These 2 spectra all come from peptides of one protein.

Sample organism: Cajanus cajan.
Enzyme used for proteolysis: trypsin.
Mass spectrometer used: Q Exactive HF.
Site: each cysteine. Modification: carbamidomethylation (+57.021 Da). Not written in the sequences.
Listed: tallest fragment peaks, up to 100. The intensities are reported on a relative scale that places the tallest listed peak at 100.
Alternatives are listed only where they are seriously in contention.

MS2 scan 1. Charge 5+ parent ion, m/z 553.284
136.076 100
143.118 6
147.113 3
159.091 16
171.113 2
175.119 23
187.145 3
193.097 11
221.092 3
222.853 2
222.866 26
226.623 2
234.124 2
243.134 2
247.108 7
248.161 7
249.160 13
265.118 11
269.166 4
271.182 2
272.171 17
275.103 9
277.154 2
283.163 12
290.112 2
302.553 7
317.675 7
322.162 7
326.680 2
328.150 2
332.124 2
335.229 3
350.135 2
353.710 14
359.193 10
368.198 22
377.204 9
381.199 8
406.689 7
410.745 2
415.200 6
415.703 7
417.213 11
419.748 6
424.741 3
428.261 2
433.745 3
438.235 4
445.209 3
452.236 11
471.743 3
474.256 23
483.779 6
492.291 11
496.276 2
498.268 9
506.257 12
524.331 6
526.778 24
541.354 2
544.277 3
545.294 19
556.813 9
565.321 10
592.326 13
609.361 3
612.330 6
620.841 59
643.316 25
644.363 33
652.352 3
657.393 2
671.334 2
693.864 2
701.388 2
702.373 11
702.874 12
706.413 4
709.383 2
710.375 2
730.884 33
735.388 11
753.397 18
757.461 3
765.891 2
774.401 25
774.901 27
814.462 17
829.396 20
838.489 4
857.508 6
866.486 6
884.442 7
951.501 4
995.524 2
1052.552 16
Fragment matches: 175.119 = y1 +R, 541.354 = y4 +PLR, 271.182 = y4^2, 335.229 = y5^2 +K, 428.261 = y7^2 +GE, 492.291 = y8^2 +Q, 556.813 = y9^2 +E, 592.326 = y10^2 +A, 620.841 = y11^2 +G, 702.373 = y12^2 +Y, 730.884 = y13^2 +G, 774.401 = y14^2 +S, 884.442 = y16^2 +GY, 381.199 = b3 +RSH, 452.236 = b4 +A, 226.623 = b4^2, 565.321 = b5 +L, 283.163 = b5^2, 652.352 = b6 +S, 326.680 = b6^2, 753.397 = b7 +T, 377.204 = b7^2, 866.486 = b8 +I, 433.745 = b8^2, 995.524 = b9 +E, 498.268 = b9^2, 1052.552 = b10 +G, 526.778 = b10^2, 524.331 = y4-NH3, 838.489 = y7-NH3, 419.748 = y7-NH3^2, 483.779 = y8-NH3^2, 612.330 = y11-NH3^2, 693.864 = y12-NH3^2, 765.891 = y14-NH3^2, 317.675 = b6-H2O^2, 735.388 = b7-H2O, 368.198 = b7-H2O^2, 424.741 = b8-H2O^2, 643.316 = b12-NH3^2, 671.334 = b13-H2O^2, 193.097 = GY-CO internal, 221.092 = GY internal, 243.134 = IE internal, 332.124 = EGY-H2O internal, 350.135 = EGY internal, 136.076 = Y immonium, 702.874 = y12^2 isotope, 774.901 = y14^2 isotope
Shortlist:
#1 RSHALSTIEGYSGYGAEQGEKPLRR, 99%

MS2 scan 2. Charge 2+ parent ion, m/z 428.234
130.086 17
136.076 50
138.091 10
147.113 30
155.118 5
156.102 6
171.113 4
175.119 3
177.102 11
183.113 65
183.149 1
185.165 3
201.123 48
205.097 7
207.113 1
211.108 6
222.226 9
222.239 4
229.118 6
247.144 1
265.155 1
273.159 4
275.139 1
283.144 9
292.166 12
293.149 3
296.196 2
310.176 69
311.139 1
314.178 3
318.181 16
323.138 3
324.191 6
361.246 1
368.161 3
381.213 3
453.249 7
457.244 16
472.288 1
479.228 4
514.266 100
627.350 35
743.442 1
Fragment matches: 147.113 = y1 +K, 310.176 = y2 +Y, 457.244 = y3 +F, 514.266 = y4 +G, 627.350 = y5 +I, 314.178 = y5^2, 229.118 = b2 +EV, 130.086 = y1-NH3, 292.166 = y2-H2O, 293.149 = y2-NH3, 211.108 = b2-H2O, 324.191 = b3-H2O, 381.213 = b4-H2O, 201.123 = a2, 171.113 = IG internal, 177.102 = GF-CO internal, 205.097 = GF internal, 283.144 = FY-CO internal, 311.139 = FY internal, 318.181 = IGF internal, 368.161 = GFY internal, 136.076 = Y immonium
Shortlist:
#1 EVIGFYK, 99%

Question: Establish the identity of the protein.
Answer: Aminotransferase class I/classII large domain-containing protein (KK1_000696, A0A151SIA9).

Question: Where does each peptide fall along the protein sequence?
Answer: RSHALSTIEGYSGYGAEQGEKPLRR (125-149), EVIGFYK (377-383).

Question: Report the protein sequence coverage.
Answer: The sequence coverage is 32 of 470 residues, equal to 7%.